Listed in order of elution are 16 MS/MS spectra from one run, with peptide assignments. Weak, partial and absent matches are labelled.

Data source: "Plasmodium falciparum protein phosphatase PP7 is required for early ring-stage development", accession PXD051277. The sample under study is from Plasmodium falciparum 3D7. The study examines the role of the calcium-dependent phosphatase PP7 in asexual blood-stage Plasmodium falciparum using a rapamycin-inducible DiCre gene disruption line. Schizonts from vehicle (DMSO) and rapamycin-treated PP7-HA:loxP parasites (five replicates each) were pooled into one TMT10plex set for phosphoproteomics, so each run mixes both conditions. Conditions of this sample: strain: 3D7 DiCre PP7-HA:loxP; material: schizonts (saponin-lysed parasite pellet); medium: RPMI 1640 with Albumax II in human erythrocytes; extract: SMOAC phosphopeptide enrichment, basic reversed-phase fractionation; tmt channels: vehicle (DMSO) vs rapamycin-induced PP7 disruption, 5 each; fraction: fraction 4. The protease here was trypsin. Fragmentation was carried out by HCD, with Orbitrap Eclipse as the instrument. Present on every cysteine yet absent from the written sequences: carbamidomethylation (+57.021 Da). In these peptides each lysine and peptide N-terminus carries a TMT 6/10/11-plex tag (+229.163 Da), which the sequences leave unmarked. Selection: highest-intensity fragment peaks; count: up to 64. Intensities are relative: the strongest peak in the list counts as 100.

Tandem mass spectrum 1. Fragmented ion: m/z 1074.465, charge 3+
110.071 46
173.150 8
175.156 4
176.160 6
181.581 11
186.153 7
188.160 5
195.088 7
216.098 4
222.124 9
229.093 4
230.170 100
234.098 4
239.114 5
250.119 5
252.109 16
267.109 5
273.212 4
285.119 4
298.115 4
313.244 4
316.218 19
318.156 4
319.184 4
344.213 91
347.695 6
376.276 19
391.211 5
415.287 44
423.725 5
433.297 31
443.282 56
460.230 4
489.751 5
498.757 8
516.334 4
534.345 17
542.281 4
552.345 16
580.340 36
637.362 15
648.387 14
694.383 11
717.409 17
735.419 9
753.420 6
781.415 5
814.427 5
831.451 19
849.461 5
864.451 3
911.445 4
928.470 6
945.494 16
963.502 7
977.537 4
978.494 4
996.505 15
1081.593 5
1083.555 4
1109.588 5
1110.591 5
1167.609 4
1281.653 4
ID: NVHGGSTNLGT[Phospho]NNS[Phospho]T[Phospho]PTHNNSNTGK
Probability correct: 20%
Other candidates: NVHGGSTNLGTNNS[Phospho]T[Phospho]PT[Phospho]HNNSNTGK [15%]; NVHGGSTNLGT[Phospho]NNST[Phospho]PT[Phospho]HNNSNTGK [10%]; NVHGGSTNLGT[Phospho]NNS[Phospho]TPT[Phospho]HNNSNTGK [10%]; another sequence or form [45%]
Neutral mass: 3220.373 Da
Annotated peaks, assuming the first: 376.28: y1, 433.30: y2, 534.35: y3, 648.39: y4, 735.42: y5, 849.46: y6, 963.50: y7, 344.21: b1, 443.28: b2, 580.34: b3, 637.36: b4, 319.18: b4(2+), 694.38: b5, 347.70: b5(2+), 781.42: b6, 391.21: b6(2+), 996.51: b8, 498.76: b8(2+), 1109.59: b9, 516.33: y3-H2O, 717.41: y5-H2O, 831.45: y6-H2O, 945.49: y7-H2O, 864.45: b7-H2O, 978.49: b8-H2O, 489.75: b8-H2O(2+), 316.22: a1, 415.29: a2, 552.35: a3, 753.42: a6, 1081.59: a9, 195.09: internal HG, 216.10: internal TN, 229.09: internal NN, 239.11: internal TH, 252.11: internal HN, 110.07: immonium H, 230.17: cleaved tag, 1110.59: b9 iso1

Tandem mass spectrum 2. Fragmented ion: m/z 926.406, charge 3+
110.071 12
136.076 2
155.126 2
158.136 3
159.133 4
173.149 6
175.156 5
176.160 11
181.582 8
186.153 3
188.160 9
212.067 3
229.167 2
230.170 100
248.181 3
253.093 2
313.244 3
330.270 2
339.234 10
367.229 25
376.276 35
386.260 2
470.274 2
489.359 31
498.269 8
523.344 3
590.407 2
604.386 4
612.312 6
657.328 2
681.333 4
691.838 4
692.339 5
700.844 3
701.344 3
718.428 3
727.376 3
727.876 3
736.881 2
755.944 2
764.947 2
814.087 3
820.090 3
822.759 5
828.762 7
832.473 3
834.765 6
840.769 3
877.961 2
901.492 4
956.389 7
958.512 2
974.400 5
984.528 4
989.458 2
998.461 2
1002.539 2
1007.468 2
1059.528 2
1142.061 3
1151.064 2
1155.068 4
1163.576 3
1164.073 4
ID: HMNS[Phospho]CDKS[Phospho]VTS[Phospho]NNDIK
Probability correct: 45%
Other candidates: HMNS[Phospho]CDKSVT[Phospho]S[Phospho]NNDIK [30%]; HMNSCDKS[Phospho]VT[Phospho]S[Phospho]NNDIK [15%]; HMNS[Phospho]CDKS[Phospho]VT[Phospho]SNNDIK [10%]
Protein's organism: Plasmodium falciparum; Neutral mass: 2776.196 Da
Annotated peaks, assuming the first: 376.28: y1, 489.36: y2, 604.39: y3, 718.43: y4, 832.47: y5, 367.23: b1, 498.27: b2, 612.31: b3, 901.49: y6-H3PO4, 1002.54: y7-H3PO4, 681.33: b4-H3PO4, 956.39: b6-H3PO4, 657.33: b7-H3PO4(2+), 339.23: a1, 470.27: a2, 110.07: immonium H, 230.17: cleaved tag

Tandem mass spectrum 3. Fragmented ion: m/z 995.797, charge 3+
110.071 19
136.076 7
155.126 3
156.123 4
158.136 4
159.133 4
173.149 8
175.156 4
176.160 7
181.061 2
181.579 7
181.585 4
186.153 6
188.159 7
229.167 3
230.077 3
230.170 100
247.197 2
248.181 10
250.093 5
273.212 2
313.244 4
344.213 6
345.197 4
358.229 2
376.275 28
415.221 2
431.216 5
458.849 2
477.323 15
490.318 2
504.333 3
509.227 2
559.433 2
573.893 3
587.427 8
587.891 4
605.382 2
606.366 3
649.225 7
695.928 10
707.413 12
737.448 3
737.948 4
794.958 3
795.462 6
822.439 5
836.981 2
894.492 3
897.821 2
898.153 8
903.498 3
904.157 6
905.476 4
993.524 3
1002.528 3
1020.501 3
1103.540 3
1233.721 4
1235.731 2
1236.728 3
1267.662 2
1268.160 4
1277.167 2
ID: KKTETDT[Phospho]DT[Phospho]DT[Phospho]DTETK
Probability correct: 95%
Modifications: phosphorylation on T7, phosphorylation on T9 and phosphorylation on T11; Calculated monoisotopic mass: 2984.3729 Da; Protein's organism: Plasmodium falciparum; Neutral mass: 2984.369 Da
Annotated peaks: 376.28: y1, 477.32: y2, 606.37: y3, 707.41: y4, 822.44: y5, 587.43: b1, 587.89: b4(2+), 695.93: b6(2+), 905.48: y6-H3PO4, 1020.50: y7-H3PO4, 737.45: b7-H3PO4(2+), 794.96: b8-H3PO4(2+), 559.43: a1, 230.17: cleaved tag, 737.95: b7-H3PO4(2+) iso1, 795.46: b8-H3PO4(2+) iso1

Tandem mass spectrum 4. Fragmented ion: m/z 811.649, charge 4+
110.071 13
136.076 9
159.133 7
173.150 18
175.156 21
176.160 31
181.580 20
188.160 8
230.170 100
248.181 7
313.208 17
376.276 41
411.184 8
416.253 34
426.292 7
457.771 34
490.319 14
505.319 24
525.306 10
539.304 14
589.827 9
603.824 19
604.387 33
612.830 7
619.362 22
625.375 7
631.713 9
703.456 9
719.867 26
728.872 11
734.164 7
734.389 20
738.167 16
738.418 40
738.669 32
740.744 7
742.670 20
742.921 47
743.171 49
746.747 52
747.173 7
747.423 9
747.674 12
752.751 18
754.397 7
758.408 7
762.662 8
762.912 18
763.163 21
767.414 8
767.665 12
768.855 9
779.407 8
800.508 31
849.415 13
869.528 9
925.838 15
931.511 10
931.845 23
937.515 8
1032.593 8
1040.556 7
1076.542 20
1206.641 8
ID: T[Phospho]LS[Phospho]LT[Phospho]HSKKEDNIDDENK
Probability correct: 45%
Other candidates: T[Phospho]LSLT[Phospho]HS[Phospho]KKEDNIDDENK [25%]; T[Phospho]LS[Phospho]LTHS[Phospho]KKEDNIDDENK [20%]
Protein's organism: Plasmodium falciparum; Neutral mass: 3242.567 Da
Annotated peaks, assuming the first: 376.28: y1, 490.32: y2, 619.36: y3, 734.39: y4, 849.42: y5, 1076.54: y7, 411.18: b1, 426.29: b2-H3PO4, 110.07: immonium H, 230.17: cleaved tag

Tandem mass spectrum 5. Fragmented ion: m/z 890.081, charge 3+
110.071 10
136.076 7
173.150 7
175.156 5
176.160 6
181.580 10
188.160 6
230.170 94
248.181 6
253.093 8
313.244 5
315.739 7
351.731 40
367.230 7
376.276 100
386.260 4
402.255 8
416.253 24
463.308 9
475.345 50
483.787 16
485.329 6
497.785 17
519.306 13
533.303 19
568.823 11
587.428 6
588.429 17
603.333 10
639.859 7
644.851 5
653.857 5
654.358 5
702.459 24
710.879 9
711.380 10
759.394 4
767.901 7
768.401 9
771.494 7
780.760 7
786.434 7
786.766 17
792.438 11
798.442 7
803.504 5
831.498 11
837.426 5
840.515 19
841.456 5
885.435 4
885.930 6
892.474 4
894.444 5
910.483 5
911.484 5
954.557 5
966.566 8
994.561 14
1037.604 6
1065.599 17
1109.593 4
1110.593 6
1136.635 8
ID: KDEYAAS[Phospho]TNNS[Phospho]S[Phospho]NLVK
Probability correct: 90%
Other candidates: KDEYAAST[Phospho]NNS[Phospho]S[Phospho]NLVK [10%]
Modifications: phosphorylation on S7, phosphorylation on S11 and phosphorylation on S12; Calculated monoisotopic mass: 2667.2204 Da; Protein's organism: Plasmodium falciparum; Neutral mass: 2667.221 Da
Annotated peaks, assuming the first: 376.28: y1, 475.35: y2, 588.43: y3, 587.43: b1, 702.46: b2, 351.73: b2(2+), 831.50: b3, 416.25: b3(2+), 994.56: b4, 497.79: b4(2+), 1065.60: b5, 533.30: b5(2+), 1136.64: b6, 568.82: b6(2+), 771.49: y5-H3PO4, 603.33: b7-H3PO4(2+), 653.86: b8-H3PO4(2+), 710.88: b9-H3PO4(2+), 767.90: b10-H3PO4(2+), 803.50: a3, 966.57: a4, 1037.60: a5, 136.08: immonium Y, 230.17: cleaved tag, 654.36: b8-H3PO4(2+) iso1, 711.38: b9-H3PO4(2+) iso1, 768.40: b10-H3PO4(2+) iso1

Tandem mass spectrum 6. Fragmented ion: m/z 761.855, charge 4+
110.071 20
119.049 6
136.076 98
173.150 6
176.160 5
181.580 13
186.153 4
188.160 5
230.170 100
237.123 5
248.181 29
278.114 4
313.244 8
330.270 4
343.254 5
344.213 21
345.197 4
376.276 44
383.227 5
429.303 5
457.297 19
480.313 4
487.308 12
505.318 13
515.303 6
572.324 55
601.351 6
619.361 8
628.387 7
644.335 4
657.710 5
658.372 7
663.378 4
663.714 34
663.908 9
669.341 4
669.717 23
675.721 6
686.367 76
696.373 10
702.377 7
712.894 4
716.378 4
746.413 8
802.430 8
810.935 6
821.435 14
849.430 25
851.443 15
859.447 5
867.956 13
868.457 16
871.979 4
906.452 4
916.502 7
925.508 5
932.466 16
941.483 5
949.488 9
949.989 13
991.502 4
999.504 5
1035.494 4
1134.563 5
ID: NLDNYTYNEKVS[Phospho]DYS[Phospho]NEK selected as M+1
Probability correct: 45%
Other candidates: NLDNYT[Phospho]YNEKVSDYS[Phospho]NEK selected as M+1 [30%]; NLDNYTY[Phospho]NEKVSDYS[Phospho]NEK selected as M+1 [15%]
Protein's organism: Plasmodium falciparum; Neutral mass: 3043.391 Da (M+1 peak)
Annotated peaks, assuming the first: 376.28: y1, 505.32: y2, 619.36: y3, 344.21: b1, 457.30: b2, 572.32: b3, 686.37: b4, 849.43: b5, 487.31: y2-H2O, 601.35: y3-H2O, 851.44: y5-H3PO4, 669.34: b4-NH3, 932.47: b6-H2O, 941.48: b12-H3PO4(2+), 429.30: a2, 658.37: a4, 821.44: a5, 278.11: internal NY, 136.08: immonium Y, 230.17: cleaved tag

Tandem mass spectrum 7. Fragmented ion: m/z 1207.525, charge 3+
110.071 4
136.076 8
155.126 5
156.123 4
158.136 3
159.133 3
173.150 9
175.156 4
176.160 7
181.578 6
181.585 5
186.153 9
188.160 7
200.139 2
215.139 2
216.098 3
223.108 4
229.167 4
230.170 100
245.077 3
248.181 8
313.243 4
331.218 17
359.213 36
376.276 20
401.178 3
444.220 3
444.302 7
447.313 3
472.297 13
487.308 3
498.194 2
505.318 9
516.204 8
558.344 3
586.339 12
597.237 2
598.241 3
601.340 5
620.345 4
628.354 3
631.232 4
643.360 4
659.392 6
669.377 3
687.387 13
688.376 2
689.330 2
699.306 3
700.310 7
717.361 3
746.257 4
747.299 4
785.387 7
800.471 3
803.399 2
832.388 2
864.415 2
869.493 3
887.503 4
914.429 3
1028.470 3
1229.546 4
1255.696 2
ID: EIESDENS[Phospho]NIGNINS[Phospho]DNS[Phospho]NEENKK
Probability correct: 60%
Other candidates: EIES[Phospho]DENSNIGNINS[Phospho]DNS[Phospho]NEENKK [5%]; another sequence or form [35%]
Neutral mass: 3619.553 Da
Annotated peaks, assuming the first: 376.28: y1, 359.21: b1, 472.30: b2, 601.34: b3, 688.38: b4, 803.40: b5, 785.39: b5-H2O, 914.43: b6-H2O, 1028.47: b7-H2O, 1229.55: b9-H3PO4, 331.22: a1, 444.30: a2, 230.17: cleaved tag

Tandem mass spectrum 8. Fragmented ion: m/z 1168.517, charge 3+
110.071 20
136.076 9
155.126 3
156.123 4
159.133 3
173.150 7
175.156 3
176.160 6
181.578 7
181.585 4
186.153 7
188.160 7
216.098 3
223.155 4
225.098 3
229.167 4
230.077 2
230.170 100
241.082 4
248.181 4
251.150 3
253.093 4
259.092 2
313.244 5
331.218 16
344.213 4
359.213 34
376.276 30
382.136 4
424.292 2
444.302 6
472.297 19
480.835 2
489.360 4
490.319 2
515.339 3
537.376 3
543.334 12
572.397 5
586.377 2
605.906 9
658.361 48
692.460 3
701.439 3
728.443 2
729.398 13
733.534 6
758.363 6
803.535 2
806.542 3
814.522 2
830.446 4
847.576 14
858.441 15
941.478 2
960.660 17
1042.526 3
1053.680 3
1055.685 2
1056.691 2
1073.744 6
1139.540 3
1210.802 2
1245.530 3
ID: ELADAETT[Phospho]DT[Phospho]S[Phospho]DSEDEDHIINKK
Probability correct: 15%
Other candidates: ELADAETT[Phospho]DTS[Phospho]DS[Phospho]EDEDHIINKK [15%]; ELADAET[Phospho]TDT[Phospho]S[Phospho]DSEDEDHIINKK [15%]; ELADAET[Phospho]TDTS[Phospho]DS[Phospho]EDEDHIINKK [10%]; another sequence or form [45%]
Neutral mass: 3502.529 Da
Annotated peaks, assuming the first: 376.28: y1, 733.53: y2, 847.58: y3, 424.29: y3(2+), 960.66: y4, 480.84: y4(2+), 1073.74: y5, 537.38: y5(2+), 1210.80: y6, 605.91: y6(2+), 359.21: b1, 472.30: b2, 543.33: b3, 658.36: b4, 729.40: b5, 858.44: b6, 941.48: b7-H2O, 1042.53: b8-H3PO4, 331.22: a1, 444.30: a2, 515.34: a3, 830.45: a6, 223.16: internal HI-CO, 225.10: internal DH-CO, 251.15: internal HI, 253.09: internal DH, 382.14: internal EDH, 110.07: immonium H, 230.17: cleaved tag

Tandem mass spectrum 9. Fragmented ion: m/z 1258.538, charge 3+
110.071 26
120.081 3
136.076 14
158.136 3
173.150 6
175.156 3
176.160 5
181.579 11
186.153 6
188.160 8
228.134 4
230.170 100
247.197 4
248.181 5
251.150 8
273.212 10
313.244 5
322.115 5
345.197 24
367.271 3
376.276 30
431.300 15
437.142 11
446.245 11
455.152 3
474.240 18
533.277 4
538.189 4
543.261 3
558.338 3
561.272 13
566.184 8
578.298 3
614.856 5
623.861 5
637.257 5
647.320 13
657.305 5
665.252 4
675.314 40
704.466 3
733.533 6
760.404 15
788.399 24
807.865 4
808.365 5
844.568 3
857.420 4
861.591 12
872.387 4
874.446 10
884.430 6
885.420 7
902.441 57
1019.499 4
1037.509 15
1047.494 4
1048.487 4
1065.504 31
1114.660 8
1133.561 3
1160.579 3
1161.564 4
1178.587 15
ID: DESNLNYLHS[Phospho]DDEVFM[Oxidation]DNS[Phospho]S[Phospho]DQKK
Probability correct: 95%
Modifications: phosphorylation on S10, oxidation on M16, phosphorylation on S19 and phosphorylation on S20; Calculated monoisotopic mass: 3772.5863 Da; Protein's organism: Plasmodium falciparum; Neutral mass: 3772.592 Da
Annotated peaks: 376.28: y1, 733.53: y2, 367.27: y2(2+), 861.59: y3, 431.30: y3(2+), 345.20: b1, 474.24: b2, 561.27: b3, 675.31: b4, 788.40: b5, 902.44: b6, 1065.50: b7, 1178.59: b8, 844.57: y3-NH3, 543.26: b3-H2O, 657.31: b4-H2O, 884.43: b6-H2O, 885.42: b6-NH3, 1047.49: b7-H2O, 1048.49: b7-NH3, 1160.58: b8-H2O, 1161.56: b8-NH3, 807.87: b12-H3PO4(2+), 872.39: b13-H3PO4(2+), 446.25: a2, 533.28: a3, 647.32: a4, 760.40: a5, 874.45: a6, 1037.51: a7, 228.13: internal NL, 251.15: internal LH, 110.07: immonium H, 120.08: immonium F, 136.08: immonium Y, 230.17: cleaved tag, 808.37: b12-H3PO4(2+) iso1

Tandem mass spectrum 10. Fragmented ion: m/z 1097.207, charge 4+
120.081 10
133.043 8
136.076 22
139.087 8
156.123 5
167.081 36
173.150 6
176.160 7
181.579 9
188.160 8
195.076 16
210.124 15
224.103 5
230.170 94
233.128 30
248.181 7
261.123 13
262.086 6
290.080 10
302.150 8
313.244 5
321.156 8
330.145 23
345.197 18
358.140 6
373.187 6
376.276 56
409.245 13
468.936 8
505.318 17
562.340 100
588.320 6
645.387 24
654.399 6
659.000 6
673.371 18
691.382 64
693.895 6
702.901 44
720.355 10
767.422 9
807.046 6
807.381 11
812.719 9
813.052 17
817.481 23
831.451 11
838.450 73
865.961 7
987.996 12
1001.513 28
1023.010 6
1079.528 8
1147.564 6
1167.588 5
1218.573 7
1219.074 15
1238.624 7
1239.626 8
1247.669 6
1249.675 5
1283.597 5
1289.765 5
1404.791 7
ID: DKDKDDEQS[Phospho]EDS[Phospho]NYDECEAS[Phospho]PYFEGEK
Probability correct: 60%
Other candidates: DKDKDDEQS[Phospho]EDSNY[Phospho]DECEAS[Phospho]PYFEGEK [35%]
Protein's organism: Plasmodium falciparum; Neutral mass: 4384.799 Da
Annotated peaks, assuming the first: 376.28: y1, 505.32: y2, 562.34: y3, 691.38: y4, 838.45: y5, 1001.51: y6, 345.20: b1, 817.48: b3, 409.25: b3(2+), 1289.77: b5, 645.39: b5(2+), 1404.79: b6, 702.90: b6(2+), 468.94: b6(3+), 767.42: b7(2+), 831.45: b8(2+), 673.37: y4-H2O, 1167.59: y8-H3PO4, 1238.62: y9-H3PO4, 693.90: b6-H2O(2+), 865.96: b9-H3PO4(2+), 988.00: b11-H3PO4(2+), 233.13: internal PY-CO, 261.12: internal PY, 262.09: internal EC-CO, 290.08: internal EC, 588.32: internal DKD, 120.08: immonium F, 133.04: immonium C(cam), 136.08: immonium Y, 230.17: cleaved tag, 1239.63: y9-H3PO4 iso1

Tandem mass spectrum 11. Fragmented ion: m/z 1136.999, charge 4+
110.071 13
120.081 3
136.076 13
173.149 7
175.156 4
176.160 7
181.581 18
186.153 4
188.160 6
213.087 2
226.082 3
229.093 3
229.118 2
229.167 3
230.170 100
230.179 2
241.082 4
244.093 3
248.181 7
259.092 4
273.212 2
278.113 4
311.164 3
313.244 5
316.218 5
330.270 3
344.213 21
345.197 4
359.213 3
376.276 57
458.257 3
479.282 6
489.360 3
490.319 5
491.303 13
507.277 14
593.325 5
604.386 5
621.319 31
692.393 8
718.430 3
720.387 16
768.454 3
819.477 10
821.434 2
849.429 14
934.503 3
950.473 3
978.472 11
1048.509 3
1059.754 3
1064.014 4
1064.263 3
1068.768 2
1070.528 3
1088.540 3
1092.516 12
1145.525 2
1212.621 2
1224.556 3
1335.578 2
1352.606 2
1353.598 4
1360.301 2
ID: NYNVEENMEYDS[Phospho]LNNFSRKS[Phospho]NS[Phospho]NYDTNIDK
Probability correct: 10%
Other candidates: NYNVEENMEYDSLNNFS[Phospho]RKS[Phospho]NS[Phospho]NYDTNIDK [10%]; NYNVEENMEYDS[Phospho]LNNFS[Phospho]RKSNS[Phospho]NYDTNIDK [10%]; NYNVEENMEYDS[Phospho]LNNFS[Phospho]RKS[Phospho]NSNYDTNIDK [5%]; another sequence or form [65%]
Neutral mass: 4543.967 Da
Annotated peaks, assuming the first: 376.28: y1, 491.30: y2, 604.39: y3, 718.43: y4, 819.48: y5, 934.50: y6, 344.21: b1, 507.28: b2, 621.32: b3, 720.39: b4, 849.43: b5, 978.47: b6, 1092.52: b7, 1352.61: b9, 1335.58: b9-NH3, 316.22: a1, 479.28: a2, 593.33: a3, 692.39: a4, 821.43: a5, 950.47: a6, 226.08: internal EN-H2O, 229.09: internal NN, 229.12: internal VE, 241.08: internal EE-H2O, 244.09: internal EN, 259.09: internal EE, 278.11: internal YN, 120.08: immonium F, 136.08: immonium Y, 230.17: cleaved tag, 1353.60: b9 iso1

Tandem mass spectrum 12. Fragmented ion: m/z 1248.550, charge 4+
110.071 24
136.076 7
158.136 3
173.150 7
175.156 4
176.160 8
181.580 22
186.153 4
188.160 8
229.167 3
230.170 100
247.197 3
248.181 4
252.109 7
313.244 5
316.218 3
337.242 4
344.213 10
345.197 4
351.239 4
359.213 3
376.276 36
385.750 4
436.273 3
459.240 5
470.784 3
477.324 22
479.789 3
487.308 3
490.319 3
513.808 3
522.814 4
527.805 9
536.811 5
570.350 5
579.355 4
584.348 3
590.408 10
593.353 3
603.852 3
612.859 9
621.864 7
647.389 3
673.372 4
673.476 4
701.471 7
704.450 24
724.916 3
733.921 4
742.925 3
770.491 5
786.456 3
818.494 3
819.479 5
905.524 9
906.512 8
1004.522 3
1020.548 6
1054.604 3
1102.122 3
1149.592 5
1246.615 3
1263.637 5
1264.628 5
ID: NKS[Phospho]TSNIGIELY[Phospho]DNEKNS[Phospho]DDS[Phospho]CVHNEDSNNLTK
Probability correct: 95%
Modifications: phosphorylation on S3, phosphorylation on Y12, phosphorylation on S18 and phosphorylation on S21; Calculated monoisotopic mass: 4990.1831 Da; Protein's organism: Plasmodium falciparum; Neutral mass: 4990.171 Da
Annotated peaks: 376.28: y1, 477.32: y2, 590.41: y3, 704.45: y4, 818.49: y5, 905.52: y6, 1020.55: y7, 1149.59: y8, 1263.64: y9, 344.21: b1, 701.47: b2, 351.24: b2(2+), 1246.62: y9-NH3, 770.49: b3-H3PO4, 385.75: b3-H3PO4(2+), 436.27: b4-H3PO4(2+), 479.79: b5-H3PO4(2+), 536.81: b6-H3PO4(2+), 593.35: b7-H3PO4(2+), 621.86: b8-H3PO4(2+), 742.93: b10-H3PO4(2+), 316.22: a1, 673.48: a2, 252.11: internal HN, 487.31: internal EK, 110.07: immonium H, 136.08: immonium Y, 230.17: cleaved tag

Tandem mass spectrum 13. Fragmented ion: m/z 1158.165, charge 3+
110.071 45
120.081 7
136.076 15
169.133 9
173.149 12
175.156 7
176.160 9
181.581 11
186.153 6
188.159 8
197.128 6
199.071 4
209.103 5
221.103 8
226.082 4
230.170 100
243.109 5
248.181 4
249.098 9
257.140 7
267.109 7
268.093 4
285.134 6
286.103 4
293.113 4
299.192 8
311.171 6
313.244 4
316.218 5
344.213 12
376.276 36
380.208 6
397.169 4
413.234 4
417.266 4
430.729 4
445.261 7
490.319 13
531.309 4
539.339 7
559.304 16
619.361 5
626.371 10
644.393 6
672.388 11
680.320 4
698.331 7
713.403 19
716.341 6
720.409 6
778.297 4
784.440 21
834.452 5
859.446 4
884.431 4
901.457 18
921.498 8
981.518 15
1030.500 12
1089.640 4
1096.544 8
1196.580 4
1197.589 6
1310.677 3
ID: S[Phospho]NTSDVLS[Phospho]SEPVNQGFY[Phospho]EQHASSYK
Probability correct: 30%
Other candidates: S[Phospho]NTSDVLSS[Phospho]EPVNQGFY[Phospho]EQHASSYK [25%]; S[Phospho]NTSDVLS[Phospho]S[Phospho]EPVNQGFYEQHASSYK [20%]; another sequence or form [25%]
Neutral mass: 3471.473 Da
Annotated peaks, assuming the first: 376.28: y1, 539.34: y2, 626.37: y3, 713.40: y4, 784.44: y5, 921.50: y6, 397.17: b1, 413.23: b2-H3PO4, 716.34: b5-H3PO4, 311.17: internal PVN, 110.07: immonium H, 120.08: immonium F, 136.08: immonium Y, 230.17: cleaved tag

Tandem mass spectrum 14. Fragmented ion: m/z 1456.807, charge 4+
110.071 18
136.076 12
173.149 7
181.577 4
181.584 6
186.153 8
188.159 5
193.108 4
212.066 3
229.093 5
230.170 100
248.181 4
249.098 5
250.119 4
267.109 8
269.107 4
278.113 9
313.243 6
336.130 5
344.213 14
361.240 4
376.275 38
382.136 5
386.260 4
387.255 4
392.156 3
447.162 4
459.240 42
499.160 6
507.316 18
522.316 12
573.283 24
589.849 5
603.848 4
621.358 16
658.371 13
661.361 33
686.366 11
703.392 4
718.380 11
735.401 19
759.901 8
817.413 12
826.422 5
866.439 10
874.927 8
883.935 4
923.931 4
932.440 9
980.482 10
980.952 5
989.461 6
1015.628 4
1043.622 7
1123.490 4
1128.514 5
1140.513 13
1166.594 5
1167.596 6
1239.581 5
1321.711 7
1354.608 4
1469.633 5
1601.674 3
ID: NDNIKYDNT[Phospho]DDDNYNYNNINNT[Phospho]S[Phospho]NDES[Phospho]EHMDDVCNMNNMK
Probability correct: 20%
Other candidates: NDNIKYDNT[Phospho]DDDNYNY[Phospho]NNINNTS[Phospho]NDES[Phospho]EHMDDVCNMNNMK [15%]; NDNIKYDNT[Phospho]DDDNYNY[Phospho]NNINNT[Phospho]SNDES[Phospho]EHMDDVCNMNNMK [10%]; NDNIKYDNT[Phospho]DDDNY[Phospho]NYNNINNTS[Phospho]NDES[Phospho]EHMDDVCNMNNMK [10%]; another sequence or form [45%]
Neutral mass: 5823.199 Da
Annotated peaks, assuming the first: 376.28: y1, 507.32: y2, 621.36: y3, 735.40: y4, 866.44: y5, 980.48: y6, 1140.51: y7, 1239.58: y8, 1354.61: y9, 1469.63: y10, 344.21: b1, 459.24: b2, 573.28: b3, 686.37: b4, 1043.62: b5, 522.32: b5(2+), 603.85: b6(2+), 1321.71: b7, 661.36: b7(2+), 718.38: b8(2+), 1123.49: y7-NH3, 759.90: b9-H3PO4(2+), 817.41: b10-H3PO4(2+), 874.93: b11-H3PO4(2+), 932.44: b12-H3PO4(2+), 989.46: b13-H3PO4(2+), 658.37: a4, 1015.63: a5, 229.09: internal NN, 249.10: internal EH-H2O, 250.12: internal NY-CO, 267.11: internal EH, 269.11: internal HM, 278.11: internal NY, 392.16: internal NYN, 499.16: internal HMDD, 110.07: immonium H, 136.08: immonium Y, 230.17: cleaved tag

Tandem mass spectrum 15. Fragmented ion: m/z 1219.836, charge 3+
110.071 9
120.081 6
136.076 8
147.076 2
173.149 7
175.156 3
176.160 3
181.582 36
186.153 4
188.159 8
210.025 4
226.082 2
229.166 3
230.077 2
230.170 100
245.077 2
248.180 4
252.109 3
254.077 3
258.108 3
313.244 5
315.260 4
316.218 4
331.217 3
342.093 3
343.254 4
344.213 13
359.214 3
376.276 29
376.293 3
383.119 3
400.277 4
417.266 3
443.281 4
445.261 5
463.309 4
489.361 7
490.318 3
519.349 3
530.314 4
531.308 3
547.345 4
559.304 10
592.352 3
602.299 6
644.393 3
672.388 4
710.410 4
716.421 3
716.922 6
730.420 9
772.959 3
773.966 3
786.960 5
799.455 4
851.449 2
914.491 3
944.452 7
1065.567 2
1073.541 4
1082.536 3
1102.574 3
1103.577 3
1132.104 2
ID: NTNINQSTKLPTEDNVEDFS[Phospho]M[Oxidation]S[Phospho]S[Phospho]DEQ
Probability correct: 30%
Other candidates: NTNINQSTKLPT[Phospho]EDNVEDFS[Phospho]M[Oxidation]SS[Phospho]DEQ [20%]; NTNINQSTKLPT[Phospho]EDNVEDFSM[Oxidation]S[Phospho]S[Phospho]DEQ [20%]; NTNINQSTKLPT[Phospho]EDNVEDFS[Phospho]M[Oxidation]S[Phospho]SDEQ [15%]; another sequence or form [15%]
Protein's organism: Plasmodium falciparum; Neutral mass: 3656.486 Da
Annotated peaks, assuming the first: 147.08: y1, 344.21: b1, 445.26: b2, 559.30: b3, 672.39: b4, 914.49: b6, 1102.57: b8, 730.42: b9(2+), 786.96: b10(2+), 258.11: y2-H2O, 316.22: a1, 417.27: a2, 531.31: a3, 644.39: a4, 120.08: immonium F, 230.17: cleaved tag, 1103.58: b8 iso1

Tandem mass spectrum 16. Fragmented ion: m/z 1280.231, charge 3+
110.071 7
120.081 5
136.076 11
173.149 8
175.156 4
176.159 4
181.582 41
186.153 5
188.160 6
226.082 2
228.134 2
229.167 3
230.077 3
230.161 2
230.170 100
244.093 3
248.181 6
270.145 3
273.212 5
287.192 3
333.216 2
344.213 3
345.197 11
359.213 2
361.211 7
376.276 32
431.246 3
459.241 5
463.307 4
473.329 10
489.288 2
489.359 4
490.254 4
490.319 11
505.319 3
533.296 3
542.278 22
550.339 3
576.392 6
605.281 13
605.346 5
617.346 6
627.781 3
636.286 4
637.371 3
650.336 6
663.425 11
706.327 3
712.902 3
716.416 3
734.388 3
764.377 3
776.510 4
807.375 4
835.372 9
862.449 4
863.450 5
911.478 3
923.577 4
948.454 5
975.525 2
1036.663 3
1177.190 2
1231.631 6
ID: DNT[Phospho]PRSCNDYNNVNDS[Phospho]SNTQDIFISSLK selected as M+2
Probability correct: 25%
Other candidates: DNT[Phospho]PRSCNDYNNVNDSS[Phospho]NTQDIFISSLK selected as M+2 [25%]; DNT[Phospho]PRSCNDYNNVNDSSNT[Phospho]QDIFISSLK selected as M+2 [15%]; DNT[Phospho]PRSCNDY[Phospho]NNVNDSSNTQDIFISSLK selected as M+2 [15%]; another sequence or form [20%]
Protein's organism: Plasmodium falciparum; Neutral mass: 3837.671 Da (M+2 peak)
Annotated peaks, assuming the first: 376.28: y1, 489.36: y2, 576.39: y3, 663.43: y4, 776.51: y5, 923.58: y6, 1036.66: y7, 345.20: b1, 459.24: b2, 542.28: b3-H3PO4, 636.29: b9-H3PO4(2+), 431.25: a2, 120.08: immonium F, 136.08: immonium Y, 230.17: cleaved tag